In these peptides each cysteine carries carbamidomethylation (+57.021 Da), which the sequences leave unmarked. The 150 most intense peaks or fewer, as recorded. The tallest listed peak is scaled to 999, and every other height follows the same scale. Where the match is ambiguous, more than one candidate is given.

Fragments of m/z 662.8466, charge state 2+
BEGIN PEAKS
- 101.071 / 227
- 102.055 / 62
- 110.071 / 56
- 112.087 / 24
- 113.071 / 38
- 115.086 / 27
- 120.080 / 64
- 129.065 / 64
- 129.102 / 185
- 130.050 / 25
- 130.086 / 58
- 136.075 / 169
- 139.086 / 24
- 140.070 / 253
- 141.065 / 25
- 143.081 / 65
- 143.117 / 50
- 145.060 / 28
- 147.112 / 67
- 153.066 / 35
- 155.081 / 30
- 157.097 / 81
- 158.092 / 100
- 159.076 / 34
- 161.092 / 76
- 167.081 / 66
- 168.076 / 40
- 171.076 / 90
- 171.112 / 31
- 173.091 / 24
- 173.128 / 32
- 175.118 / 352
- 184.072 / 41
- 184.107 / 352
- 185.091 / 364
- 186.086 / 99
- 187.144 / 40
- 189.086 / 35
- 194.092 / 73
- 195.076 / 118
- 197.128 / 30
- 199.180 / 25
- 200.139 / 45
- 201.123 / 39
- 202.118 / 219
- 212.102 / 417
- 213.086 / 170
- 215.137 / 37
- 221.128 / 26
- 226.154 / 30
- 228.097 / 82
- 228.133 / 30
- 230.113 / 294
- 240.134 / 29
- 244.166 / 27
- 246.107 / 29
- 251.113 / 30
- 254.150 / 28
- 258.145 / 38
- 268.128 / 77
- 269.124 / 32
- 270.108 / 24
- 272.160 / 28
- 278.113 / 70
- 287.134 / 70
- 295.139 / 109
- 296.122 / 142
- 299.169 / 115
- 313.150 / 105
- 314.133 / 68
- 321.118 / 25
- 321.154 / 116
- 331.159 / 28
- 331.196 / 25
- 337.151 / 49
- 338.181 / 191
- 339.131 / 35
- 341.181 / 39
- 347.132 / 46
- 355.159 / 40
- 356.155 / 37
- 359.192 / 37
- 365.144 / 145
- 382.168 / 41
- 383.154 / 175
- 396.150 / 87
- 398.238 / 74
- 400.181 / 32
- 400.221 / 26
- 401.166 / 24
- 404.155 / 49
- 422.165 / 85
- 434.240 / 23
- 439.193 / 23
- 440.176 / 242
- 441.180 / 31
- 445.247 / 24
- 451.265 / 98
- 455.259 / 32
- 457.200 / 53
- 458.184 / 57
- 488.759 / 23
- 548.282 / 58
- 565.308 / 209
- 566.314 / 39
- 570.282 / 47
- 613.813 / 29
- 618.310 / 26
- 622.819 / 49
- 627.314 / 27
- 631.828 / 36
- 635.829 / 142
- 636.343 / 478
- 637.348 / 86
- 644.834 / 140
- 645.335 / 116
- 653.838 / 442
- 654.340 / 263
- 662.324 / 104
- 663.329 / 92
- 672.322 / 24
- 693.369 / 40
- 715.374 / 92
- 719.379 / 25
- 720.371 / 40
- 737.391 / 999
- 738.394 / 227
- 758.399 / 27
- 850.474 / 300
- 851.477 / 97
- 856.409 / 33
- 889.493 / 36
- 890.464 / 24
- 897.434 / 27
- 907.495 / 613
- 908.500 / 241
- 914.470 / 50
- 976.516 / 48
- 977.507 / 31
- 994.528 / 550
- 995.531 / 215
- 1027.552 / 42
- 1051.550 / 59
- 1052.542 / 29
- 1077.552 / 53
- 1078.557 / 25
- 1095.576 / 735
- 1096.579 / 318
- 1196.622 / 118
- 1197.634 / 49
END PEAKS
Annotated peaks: [(175.12, "y1"), (338.18, "y2"), (451.27, "y3"), (565.31, "y4"), (636.34, "y5"), (737.39, "y6"), (850.47, "y7"), (907.50, "y8"), (994.53, "y9"), (1095.58, "y10"), (1196.62, "y11"), (230.11, "b2"), (331.16, "b3"), (158.09, "y1-NH3"), (321.15, "y2-NH3"), (434.24, "y3-NH3"), (548.28, "y4-NH3"), (719.38, "y6-H2O"), (720.37, "y6-NH3"), (889.49, "y8-H2O"), (890.46, "y8-NH3"), (445.25, "y8-H2O^2+"), (976.52, "y9-H2O"), (977.51, "y9-NH3"), (488.76, "y9-H2O^2+"), (212.10, "b2-H2O"), (213.09, "b2-NH3"), (313.15, "b3-H2O"), (314.13, "b3-NH3"), (400.18, "b4-H2O"), (401.17, "b4-NH3"), (457.20, "b5-H2O"), (458.18, "b5-NH3"), (570.28, "b6-H2O"), (672.32, "b7-NH3"), (856.41, "b9-H2O"), (101.07, "a1"), (202.12, "a2"), (653.84, "prec-H2O^2+"), (143.12, "int(GL-CO)"), (145.06, "int(SG)"), (155.08, "int(TA-H2O)"), (161.09, "int(TS-CO)"), (171.08, "int(TS-H2O)"), (171.11, "int(GL)"), (173.09, "int(TA)"), (186.09, "int(AN)"), (187.14, "int(LT-CO)"), (189.09, "int(TS)"), (197.13, "int(LT-H2O)"), (200.14, "int(NI-CO)"), (215.14, "int(LT)"), (228.10, "int(TSG-H2O)"), (228.13, "int(NI)"), (240.13, "int(SGL-H2O)"), (246.11, "int(TSG)"), (254.15, "int(GLT-H2O)"), (258.15, "int(SGL)"), (269.12, "int(TAN-H2O)"), (272.16, "int(GLT)"), (287.13, "int(TAN)"), (299.17, "int(ANI)"), (359.19, "int(TSGL)"), (400.22, "int(LTAN)"), (112.09, "imm R-NH3"), (136.08, "imm Y"), (566.31, "y4 13C"), (637.35, "y5 13C"), (654.34, "prec-H2O^2+ 13C"), (738.39, "y6 13C"), (851.48, "y7 13C"), (908.50, "y8 13C"), (995.53, "y9 13C"), (1096.58, "y10 13C"), (1197.63, "y11 13C")]
Hits:
- QTTSGLTANIYR	0.99
Mods: none; Elemental formula: C56H93N17O20; Monoisotopic mass: 1323.6783 Da; Error: +0.3 ppm; Intensity explained: 66%; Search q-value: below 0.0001; Species: Phaeodactylum tricornutum

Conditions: The sample was sourced from Phaeodactylum tricornutum. Experimental condition: material: cells. Digestion protease: trypsin. Spectra from Q Exactive Plus.